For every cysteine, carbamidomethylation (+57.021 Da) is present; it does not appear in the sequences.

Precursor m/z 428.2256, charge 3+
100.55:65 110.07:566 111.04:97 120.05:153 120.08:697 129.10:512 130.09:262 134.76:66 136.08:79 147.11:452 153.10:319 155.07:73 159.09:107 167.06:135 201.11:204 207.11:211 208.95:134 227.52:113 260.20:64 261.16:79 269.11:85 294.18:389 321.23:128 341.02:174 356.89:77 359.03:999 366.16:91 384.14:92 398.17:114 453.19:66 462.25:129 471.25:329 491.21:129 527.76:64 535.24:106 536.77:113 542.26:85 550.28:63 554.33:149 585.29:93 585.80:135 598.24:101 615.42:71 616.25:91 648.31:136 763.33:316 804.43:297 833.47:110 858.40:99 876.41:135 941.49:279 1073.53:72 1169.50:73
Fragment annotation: imm. F = 120.08; imm. H = 110.07; y1-H2O = 129.10; y1 = 147.11; y2 = 294.18; y7^2 = 471.25; y6 = 804.43; y7 = 941.49; y1-NH3 = 130.09; y4 = 554.33; b7 = 876.41; y9^2 M+1 = 585.80; y7-H2O^2 = 462.25; int(SYF) = 398.17; y8^2 = 536.77; b7-H2O = 858.40; y9^2 = 585.29; int(PMH) = 366.16; int(MH) = 269.11; imm. Y = 136.08; int(FI) = 261.16; int(PMHS) = 453.19; y8-H2O^2 = 527.76
Putative IDs:
#1 IPMHSYFIFK [99%]
Neutral mass: 1281.655 Da

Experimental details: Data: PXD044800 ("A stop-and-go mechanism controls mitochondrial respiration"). Sample: Saccharomyces cerevisiae. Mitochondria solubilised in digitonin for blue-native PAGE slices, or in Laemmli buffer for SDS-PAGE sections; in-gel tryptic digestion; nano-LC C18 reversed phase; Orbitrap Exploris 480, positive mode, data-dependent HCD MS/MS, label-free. Conditions of this sample: material: mitochondria. Digestion was done with trypsin. The spectra were recorded on Orbitrap Exploris 480.